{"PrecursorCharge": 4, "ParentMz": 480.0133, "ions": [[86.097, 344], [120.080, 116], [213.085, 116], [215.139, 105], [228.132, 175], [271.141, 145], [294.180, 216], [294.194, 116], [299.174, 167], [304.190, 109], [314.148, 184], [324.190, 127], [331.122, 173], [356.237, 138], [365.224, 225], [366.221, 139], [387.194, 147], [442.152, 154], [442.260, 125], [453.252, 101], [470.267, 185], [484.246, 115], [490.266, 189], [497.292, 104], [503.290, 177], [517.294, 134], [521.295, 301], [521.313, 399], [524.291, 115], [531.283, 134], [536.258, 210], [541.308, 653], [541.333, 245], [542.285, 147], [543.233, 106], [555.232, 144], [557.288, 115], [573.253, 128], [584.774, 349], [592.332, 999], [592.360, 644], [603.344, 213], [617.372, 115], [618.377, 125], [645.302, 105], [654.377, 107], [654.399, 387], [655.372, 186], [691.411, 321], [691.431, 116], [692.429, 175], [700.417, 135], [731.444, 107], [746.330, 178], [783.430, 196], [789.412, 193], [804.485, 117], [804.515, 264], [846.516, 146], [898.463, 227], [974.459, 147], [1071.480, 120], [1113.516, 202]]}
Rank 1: KVQGGALEDSQLVAGVAFK
P(correct): 99%
Could also be: none found
Elemental formula: C85H141N23O27; Precursor error: -6.6 ppm; Matched intensity: 35%; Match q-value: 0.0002; Source protein: T-complex protein 1 subunit eta (CCT7, Q99832); Protein positions: 199-217
Assignments:
- imm. L/I, 86.097
- imm. F, 120.080
- internal-VAG, 228.132
- y2, 294.180
- internal-QGGA, 314.148
- internal-DSQ, 331.122
- y3, 365.224
- b5-NH3, 453.252
- b5, 470.267
- b10-H2O^2+, 484.246
- y5, 521.313
- b6-NH3, 524.291
- b6, 541.308
- b11^2+, 557.288
- b7, 654.399
- y7, 691.411
- b8, 783.430
- y8, 804.485
- b9, 898.463

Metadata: Sample from Homo sapiens. Experimental condition: material: induced pluripotent stem cells; strain: 32R1-P32. Proteins were subjected to digestion with trypsin. Mass spectrometer: TripleTOF 5600.